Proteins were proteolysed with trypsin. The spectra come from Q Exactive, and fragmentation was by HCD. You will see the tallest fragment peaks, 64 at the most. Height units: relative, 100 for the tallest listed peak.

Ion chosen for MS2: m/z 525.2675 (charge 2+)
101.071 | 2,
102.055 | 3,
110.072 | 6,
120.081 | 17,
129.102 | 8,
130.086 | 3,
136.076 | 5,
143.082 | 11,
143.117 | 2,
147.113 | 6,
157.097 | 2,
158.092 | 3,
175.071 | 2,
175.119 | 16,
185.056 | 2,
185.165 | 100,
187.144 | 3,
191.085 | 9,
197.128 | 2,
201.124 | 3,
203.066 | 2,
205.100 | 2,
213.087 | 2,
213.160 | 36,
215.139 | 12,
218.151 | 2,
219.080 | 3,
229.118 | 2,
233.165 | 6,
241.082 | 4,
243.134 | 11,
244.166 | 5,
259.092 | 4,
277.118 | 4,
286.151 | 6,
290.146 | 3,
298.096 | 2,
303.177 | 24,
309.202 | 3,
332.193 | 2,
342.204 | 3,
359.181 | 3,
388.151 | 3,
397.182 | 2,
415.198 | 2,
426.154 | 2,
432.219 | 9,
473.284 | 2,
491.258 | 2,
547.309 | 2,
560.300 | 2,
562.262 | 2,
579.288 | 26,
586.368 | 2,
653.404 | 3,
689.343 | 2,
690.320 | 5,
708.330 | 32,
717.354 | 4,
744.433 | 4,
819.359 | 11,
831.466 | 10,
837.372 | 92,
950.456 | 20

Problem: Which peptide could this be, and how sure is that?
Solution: VLEEFEQR, confident

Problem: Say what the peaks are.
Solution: y1 +R at 175.12, y2 +Q at 303.18, y3 +E at 432.22, y4 +F at 579.29, y4++ at 290.15, y5 +E at 708.33, y6 +E at 837.37, y7 +L at 950.46, b2 +VL at 213.16, b3 +E at 342.20, y1-NH3 at 158.09, y2-NH3 at 286.15, y3-NH3 at 415.20, y4-NH3 at 562.26, y5-H2O at 690.32, y6-H2O at 819.36, a2 at 185.17, internal LE-CO at 215.14, internal EE-H2O at 241.08, internal LE at 243.13, internal EE at 259.09, internal EF at 277.12, imm(Q) at 101.07, imm(E) at 102.06, imm(F) at 120.08